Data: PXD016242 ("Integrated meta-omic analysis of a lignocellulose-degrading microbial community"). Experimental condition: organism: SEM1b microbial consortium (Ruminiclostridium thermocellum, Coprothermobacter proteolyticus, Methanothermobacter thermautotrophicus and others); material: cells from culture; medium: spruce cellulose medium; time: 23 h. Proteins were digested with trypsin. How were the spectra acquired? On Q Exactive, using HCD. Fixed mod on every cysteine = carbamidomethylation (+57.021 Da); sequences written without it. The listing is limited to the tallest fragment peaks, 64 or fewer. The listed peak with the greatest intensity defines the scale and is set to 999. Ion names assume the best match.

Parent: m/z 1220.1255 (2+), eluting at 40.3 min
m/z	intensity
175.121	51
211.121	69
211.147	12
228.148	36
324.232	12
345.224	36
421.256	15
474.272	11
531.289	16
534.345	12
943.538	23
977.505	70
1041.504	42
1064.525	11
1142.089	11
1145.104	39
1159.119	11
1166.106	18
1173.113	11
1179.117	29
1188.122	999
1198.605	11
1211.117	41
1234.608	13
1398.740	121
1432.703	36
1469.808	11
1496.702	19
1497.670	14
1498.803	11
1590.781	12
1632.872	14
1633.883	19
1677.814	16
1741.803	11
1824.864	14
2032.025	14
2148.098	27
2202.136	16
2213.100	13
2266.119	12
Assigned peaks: 175.121 y1 +R | 345.224 y3 +AV | 474.272 y4 +E | 1041.504 y9 | 1496.702 y14 | 1741.803 y17 +SSA | 228.148 b2 +AR | 943.538 b9 | 1398.740 b14 | 977.505 y9-CH4SO | 1234.608 y12-CH4SO | 1432.703 y14-CH4SO | 1590.781 y16-CH4SO | 1677.814 y17-CH4SO | 2148.098 y21-CH4SO | 211.121 b2-NH3 | 421.256 b4-NH3 | 534.345 b5-NH3 | 1188.122 p-CH4SO++ | 1211.117 p-H2O++ | 324.232 PLL internal
Putative peptide: ARPLLFSSAPTAADVYASM[Oxidation]EAVR
Reliability: high
Modifications: oxidation on M19
Elemental formula: C107H171N29O34S
Calculated mass: 2438.2264 Da
Mass error: +4.1 ppm
Bonds covered: 7 of 22
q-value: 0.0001
From protein: 8-amino-7-oxononanoate synthase (COPRO5265_1289, B5Y9Z4)
Residues: 262-284
Order taken from the database: A1-R2, P3-F6, S7-A9, P10-D14, V15-M19, A21-V22